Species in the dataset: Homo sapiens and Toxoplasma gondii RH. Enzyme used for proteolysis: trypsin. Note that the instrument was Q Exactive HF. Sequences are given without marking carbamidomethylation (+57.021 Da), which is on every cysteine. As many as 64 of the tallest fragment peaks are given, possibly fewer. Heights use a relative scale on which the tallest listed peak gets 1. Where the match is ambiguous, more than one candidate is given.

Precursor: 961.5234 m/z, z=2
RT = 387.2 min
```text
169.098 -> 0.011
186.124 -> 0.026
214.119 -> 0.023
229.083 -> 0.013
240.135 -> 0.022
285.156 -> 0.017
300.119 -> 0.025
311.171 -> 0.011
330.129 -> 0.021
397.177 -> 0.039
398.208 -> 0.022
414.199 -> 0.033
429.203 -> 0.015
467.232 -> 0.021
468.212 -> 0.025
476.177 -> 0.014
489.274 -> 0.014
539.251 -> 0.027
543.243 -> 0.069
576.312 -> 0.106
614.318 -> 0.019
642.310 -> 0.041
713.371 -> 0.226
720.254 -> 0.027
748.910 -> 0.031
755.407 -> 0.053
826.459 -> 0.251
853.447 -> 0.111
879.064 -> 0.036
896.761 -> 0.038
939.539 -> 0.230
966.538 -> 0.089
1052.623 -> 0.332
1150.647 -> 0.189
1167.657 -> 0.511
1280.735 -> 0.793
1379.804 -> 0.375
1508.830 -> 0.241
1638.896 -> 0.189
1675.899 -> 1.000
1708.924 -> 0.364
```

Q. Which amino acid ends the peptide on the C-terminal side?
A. Arginine, symbol R.

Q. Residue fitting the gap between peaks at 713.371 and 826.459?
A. The residue matching the gap of 113.088 is leucine or isoleucine (L/I), residue mass 113.084.

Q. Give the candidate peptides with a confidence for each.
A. NVAEEVIDLLLHSVQSR
P(correct): 99%

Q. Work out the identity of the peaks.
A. 186.124 a(2), 214.119 b(2), 285.156 b(3), 330.129 internal AEE, 397.177 b(4)-NH3, 414.199 b(4), 489.274 y(4), 543.243 b(5), 576.312 y(5), 614.318 a(6), 642.310 b(6), 713.371 y(6), 826.459 y(7), 939.539 y(8), 1052.623 y(9), 1167.657 y(10), 1280.735 y(11), 1379.804 y(12), 1708.924 y(15)

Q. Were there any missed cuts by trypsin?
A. There are none.

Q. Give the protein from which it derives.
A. Signal recognition particle protein, putative (BN1205_079880, V4ZHI2, Toxoplasma gondii), residues 282 to 298.

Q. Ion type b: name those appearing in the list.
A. b2, b3, b4, b5 and b6.